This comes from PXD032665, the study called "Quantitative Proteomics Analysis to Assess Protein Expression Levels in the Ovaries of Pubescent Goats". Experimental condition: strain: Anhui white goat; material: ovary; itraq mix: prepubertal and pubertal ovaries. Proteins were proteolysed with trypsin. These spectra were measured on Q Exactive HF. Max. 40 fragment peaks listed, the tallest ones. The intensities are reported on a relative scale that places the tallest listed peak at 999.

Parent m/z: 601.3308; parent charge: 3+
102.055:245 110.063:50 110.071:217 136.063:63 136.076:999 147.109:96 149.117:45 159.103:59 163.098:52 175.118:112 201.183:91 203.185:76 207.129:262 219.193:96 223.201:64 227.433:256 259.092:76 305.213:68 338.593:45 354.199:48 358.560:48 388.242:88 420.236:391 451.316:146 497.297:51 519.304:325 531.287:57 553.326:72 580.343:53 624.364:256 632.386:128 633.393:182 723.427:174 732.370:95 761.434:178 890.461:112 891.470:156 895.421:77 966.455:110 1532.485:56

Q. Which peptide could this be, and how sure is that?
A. (itraq8)-TFAVLAYSNVQER (very high, 99%)

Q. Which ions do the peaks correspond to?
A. 102.055: imm. E, 136.076: imm. Y, 175.118: y1, 305.213: intact tag, 531.287: y4, 553.326: b2, 624.364: b3, 723.427: b4, 732.370: y6, 895.421: y7, 966.455: y8

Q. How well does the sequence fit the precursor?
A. The calculated value is m/z 601.3298, and the resulting error is +1.6 ppm.